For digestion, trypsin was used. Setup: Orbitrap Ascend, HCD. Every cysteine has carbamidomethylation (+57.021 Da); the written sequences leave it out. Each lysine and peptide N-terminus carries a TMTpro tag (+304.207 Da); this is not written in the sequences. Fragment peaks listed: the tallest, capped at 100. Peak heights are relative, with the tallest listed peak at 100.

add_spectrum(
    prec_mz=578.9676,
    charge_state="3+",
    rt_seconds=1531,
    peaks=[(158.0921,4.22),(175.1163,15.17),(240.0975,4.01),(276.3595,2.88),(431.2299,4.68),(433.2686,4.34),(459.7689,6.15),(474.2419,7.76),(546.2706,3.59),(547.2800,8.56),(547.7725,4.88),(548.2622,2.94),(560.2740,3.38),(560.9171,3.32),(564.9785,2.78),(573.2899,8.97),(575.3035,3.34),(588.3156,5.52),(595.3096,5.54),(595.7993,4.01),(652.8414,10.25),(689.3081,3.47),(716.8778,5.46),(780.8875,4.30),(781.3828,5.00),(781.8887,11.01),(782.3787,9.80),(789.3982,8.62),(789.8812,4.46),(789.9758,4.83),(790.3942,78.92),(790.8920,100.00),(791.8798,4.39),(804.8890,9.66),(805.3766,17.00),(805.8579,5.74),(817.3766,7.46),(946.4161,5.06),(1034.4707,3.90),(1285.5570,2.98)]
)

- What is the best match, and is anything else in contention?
    QSRLEQEEQQR (prob. 0.99)

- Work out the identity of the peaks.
  158.09 (y1-NH3), 175.12 (y1), 431.23 (y3), 433.27 (b1), 459.77 (b5(2+)), 560.27 (y4), 573.29 (p-NH3(3+)), 588.32 (b7(2+)), 652.84 (b8(2+)), 689.31 (y5), 716.88 (b9(2+)), 780.89 (b10(2+)), 781.38 (b10(2+) M+1), 817.38 (y6), 946.42 (y7)

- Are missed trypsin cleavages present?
  1: after R3.